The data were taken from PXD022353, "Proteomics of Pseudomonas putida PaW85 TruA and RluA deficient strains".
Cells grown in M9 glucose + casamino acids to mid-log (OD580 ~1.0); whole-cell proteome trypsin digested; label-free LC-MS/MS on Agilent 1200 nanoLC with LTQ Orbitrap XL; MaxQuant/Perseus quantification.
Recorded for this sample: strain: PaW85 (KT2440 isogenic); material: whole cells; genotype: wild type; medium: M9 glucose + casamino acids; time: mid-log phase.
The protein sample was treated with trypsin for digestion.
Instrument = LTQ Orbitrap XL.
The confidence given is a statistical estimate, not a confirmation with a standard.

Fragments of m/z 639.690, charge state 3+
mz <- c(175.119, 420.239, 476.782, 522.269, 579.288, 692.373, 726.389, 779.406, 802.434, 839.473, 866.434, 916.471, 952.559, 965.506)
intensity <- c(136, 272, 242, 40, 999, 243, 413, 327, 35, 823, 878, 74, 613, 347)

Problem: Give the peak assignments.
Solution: 175.119 y1+ | 420.239 b9++ | 476.782 b10++ | 522.269 y4+ | 579.288 y5+ | 692.373 y6+ | 726.389 b8+ | 779.406 y7+ | 839.473 b9+ | 866.434 y8+ | 952.559 b10+ | 965.506 y9+

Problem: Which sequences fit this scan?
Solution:
- LRPSGASGLLVSSLGAFER - confident